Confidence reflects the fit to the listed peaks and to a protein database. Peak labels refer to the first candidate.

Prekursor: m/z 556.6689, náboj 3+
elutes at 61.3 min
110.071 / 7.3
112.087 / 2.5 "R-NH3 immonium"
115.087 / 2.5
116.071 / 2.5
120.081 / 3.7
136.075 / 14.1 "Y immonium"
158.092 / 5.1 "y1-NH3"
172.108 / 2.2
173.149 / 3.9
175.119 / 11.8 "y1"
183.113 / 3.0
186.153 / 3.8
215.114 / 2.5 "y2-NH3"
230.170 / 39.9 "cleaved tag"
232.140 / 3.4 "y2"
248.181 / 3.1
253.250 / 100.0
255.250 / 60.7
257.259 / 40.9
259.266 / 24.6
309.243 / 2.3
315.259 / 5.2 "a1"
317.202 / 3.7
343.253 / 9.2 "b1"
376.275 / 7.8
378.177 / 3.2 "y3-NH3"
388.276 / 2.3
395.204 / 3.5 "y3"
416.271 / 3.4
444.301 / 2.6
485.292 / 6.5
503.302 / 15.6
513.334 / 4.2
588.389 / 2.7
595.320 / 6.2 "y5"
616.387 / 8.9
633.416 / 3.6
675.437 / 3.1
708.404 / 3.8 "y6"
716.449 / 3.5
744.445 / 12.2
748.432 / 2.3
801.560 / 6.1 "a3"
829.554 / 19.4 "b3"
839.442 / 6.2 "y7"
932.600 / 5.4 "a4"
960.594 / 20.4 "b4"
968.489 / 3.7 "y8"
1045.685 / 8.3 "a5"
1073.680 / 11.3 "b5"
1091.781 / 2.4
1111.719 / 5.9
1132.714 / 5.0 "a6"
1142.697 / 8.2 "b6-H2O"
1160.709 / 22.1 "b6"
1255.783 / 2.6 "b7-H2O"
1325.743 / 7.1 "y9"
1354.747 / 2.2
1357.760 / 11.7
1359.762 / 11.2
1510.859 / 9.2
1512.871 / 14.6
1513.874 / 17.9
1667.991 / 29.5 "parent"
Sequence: [TMT6plex]-LK[TMT6plex]EMLSLYGR, very high
Modifications: a TMT 6/10/11-plex tag on the N-terminus and a TMT 6/10/11-plex tag on K2
Formula: C70[13C]8H132N16[15N]2O19S
Precursor mass error: +0.2 ppm
Explained intensity: 39%
Cleavages seen: 9 of 9
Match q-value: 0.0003
Taxon: Pisum sativum
Precursor neutral mass: 1666.985 Da
Residues the ladder does not order: none

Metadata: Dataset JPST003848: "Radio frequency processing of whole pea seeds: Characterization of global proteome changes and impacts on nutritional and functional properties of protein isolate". Sample from Lathyrus oleraceus subsp. oleraceus. Recorded for this sample: material: seed protein isolate. Peptides were produced with trypsin as the protease. Instrument | Q Exactive.